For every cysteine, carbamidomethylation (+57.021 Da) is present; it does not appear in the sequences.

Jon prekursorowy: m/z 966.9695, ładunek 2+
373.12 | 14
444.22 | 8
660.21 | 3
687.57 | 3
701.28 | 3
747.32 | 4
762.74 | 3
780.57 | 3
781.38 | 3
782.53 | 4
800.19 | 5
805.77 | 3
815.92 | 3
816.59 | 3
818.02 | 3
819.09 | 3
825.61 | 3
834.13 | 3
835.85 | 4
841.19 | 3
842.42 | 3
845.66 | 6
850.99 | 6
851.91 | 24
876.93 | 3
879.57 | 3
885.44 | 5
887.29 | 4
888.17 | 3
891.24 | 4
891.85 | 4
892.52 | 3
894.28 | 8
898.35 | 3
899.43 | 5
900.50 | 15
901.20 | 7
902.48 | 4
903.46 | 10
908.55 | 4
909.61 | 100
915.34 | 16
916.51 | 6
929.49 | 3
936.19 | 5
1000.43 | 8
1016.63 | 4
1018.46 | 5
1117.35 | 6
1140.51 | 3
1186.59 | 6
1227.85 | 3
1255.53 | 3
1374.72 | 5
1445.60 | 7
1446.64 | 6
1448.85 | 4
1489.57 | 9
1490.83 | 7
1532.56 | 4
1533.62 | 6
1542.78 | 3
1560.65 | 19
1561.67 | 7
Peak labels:
373.12: y3 +PEK
444.22: y4 +A
660.21: y6 +SE
747.32: y7 +S
915.34: y9 +PA
1533.62: y14
909.61: y16 2+ +KR
1018.46: b8
1186.59: b10 +PA
1489.57: b13 +SSE
1560.65: b14 +A
898.35: y9-NH3
899.43: b7-H2O
1000.43: b8-H2O
1255.53: b11-H2O
900.50: y16-H2O 2+ or b7-NH3
916.51: y9 isotope
1561.67: b14 isotope
Shortlist:
1. DKRWTETTPASSEAPEK (0.99)
Precursor error: +1.0 ppm; Intensity explained: 53%; Bond coverage: 7 of 16; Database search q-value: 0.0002; Protein: Brefeldin A resistance protein (bfr1, P41820); Location: 465-481; Organism: Schizosaccharomyces pombe; Neutral mass: 1931.924 Da; Order taken from the database: K2-R3, W4-T8, P9-A10, S12-E13, P15-K17

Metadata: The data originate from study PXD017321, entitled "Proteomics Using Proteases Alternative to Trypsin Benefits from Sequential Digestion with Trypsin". Biological source: Schizosaccharomyces pombe OY26. Sample conditions: strain: oy26; material: whole cell lysate; extract: in-gel digest with AspN. Digestion: Asp-N. MS instrument: LTQ Orbitrap Elite | fragmentation: CID. Fragment masses are of low resolution, good to about 0.5 m/z.